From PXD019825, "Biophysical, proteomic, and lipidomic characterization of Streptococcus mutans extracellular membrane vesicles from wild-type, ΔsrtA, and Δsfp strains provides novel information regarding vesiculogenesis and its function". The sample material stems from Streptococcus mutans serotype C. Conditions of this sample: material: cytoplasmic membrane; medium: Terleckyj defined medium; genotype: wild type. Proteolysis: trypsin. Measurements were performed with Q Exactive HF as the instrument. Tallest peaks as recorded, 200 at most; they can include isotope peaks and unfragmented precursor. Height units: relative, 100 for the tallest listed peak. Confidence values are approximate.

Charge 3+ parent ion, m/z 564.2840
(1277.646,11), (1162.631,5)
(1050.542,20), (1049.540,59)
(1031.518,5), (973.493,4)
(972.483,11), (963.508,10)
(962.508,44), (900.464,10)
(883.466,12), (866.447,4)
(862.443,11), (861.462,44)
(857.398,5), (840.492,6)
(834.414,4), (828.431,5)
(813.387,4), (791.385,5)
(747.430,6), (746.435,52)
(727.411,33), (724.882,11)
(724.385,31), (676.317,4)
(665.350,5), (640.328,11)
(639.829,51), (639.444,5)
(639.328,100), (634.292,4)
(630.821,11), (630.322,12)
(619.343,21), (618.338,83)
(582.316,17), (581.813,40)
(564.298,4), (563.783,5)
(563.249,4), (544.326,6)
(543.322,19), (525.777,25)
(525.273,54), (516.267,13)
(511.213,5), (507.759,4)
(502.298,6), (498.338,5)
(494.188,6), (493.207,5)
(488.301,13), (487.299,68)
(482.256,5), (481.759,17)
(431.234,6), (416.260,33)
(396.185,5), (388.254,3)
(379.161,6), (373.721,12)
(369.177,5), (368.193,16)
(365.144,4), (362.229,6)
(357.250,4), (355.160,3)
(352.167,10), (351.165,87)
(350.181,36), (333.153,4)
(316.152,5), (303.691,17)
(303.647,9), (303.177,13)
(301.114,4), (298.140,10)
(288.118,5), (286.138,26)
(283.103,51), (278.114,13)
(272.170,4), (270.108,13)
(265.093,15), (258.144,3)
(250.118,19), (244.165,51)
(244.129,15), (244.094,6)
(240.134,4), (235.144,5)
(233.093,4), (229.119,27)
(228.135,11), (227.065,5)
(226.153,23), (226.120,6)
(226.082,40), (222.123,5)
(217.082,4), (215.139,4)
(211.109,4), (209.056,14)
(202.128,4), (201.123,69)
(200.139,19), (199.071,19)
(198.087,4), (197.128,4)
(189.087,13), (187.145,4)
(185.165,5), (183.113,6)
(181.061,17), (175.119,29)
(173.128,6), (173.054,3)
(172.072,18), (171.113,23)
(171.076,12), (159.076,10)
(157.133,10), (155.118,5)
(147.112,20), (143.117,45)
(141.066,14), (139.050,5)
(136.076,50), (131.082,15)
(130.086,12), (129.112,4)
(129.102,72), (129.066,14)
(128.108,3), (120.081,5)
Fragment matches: 175.119 -> y1 | 303.177 -> y2 | 416.260 -> y3 | 487.299 -> y4 | 618.338 -> y5 | 746.435 -> y6 | 373.721 -> y6^2 | 861.462 -> y7 | 431.234 -> y7^2 | 962.508 -> y8 | 481.759 -> y8^2 | 1049.540 -> y9 | 525.273 -> y9^2 | 1162.631 -> y10 | 581.813 -> y10^2 | 1277.646 -> y11 | 639.328 -> y11^2 | 724.385 -> y13^2 | 244.094 -> b2 | 301.114 -> b3 | 1031.518 -> y9-H2O | 516.267 -> y9-H2O^2 | 630.322 -> y11-H2O^2 | 226.082 -> b2-H2O | 227.065 -> b2-NH3 | 283.103 -> b3-H2O | 396.185 -> b4-H2O | 511.213 -> b5-H2O | 143.117 -> GI-CO internal | 171.076 -> ST-H2O internal | 171.113 -> GI internal | 172.072 -> NG internal | 173.128 -> LS-CO internal | 183.113 -> LS-H2O internal | 189.087 -> ST internal | 199.071 -> TD-H2O internal | 201.123 -> LS internal | 217.082 -> TD internal | 229.119 -> ID internal | 244.129 -> DK internal | 286.138 -> GID internal | 298.140 -> DLS-H2O internal | 316.152 -> DLS internal | 129.112 -> imm(R) | 202.128 -> LS internal M+1 | 488.301 -> y4 M+1 | 525.777 -> y9^2 M+1 | 582.316 -> y10^2 M+1 | 619.343 -> y5 M+1 | 630.821 -> y11-H2O^2 M+1 | 639.829 -> y11^2 M+1 | 640.328 -> y11^2 M+2 | 724.882 -> y13^2 M+1 | 963.508 -> y8 M+1 | 1050.542 -> y9 M+1
Candidate sequences:
1) ENGIDLSTDKMALQR (confident, 99%)
Modifications: none
Formula: C69H119N21O26S
Calculated mass: 1689.8356 Da
Precursor mass error: -3.2 ppm
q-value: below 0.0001
From protein: Chaperone protein DnaK (dnaK, O06942)
Location: 217-231
Observed mass: 1689.830 Da
Probable second peptide in the scan: NYSNLQSGYYNLQK, charge 3, m/z 564.60; its peaks: 147.112 -> y1 | 278.114 -> b2 | 365.144 -> b3 | 388.254 -> y3 | 502.298 -> y4 | 972.483 -> y8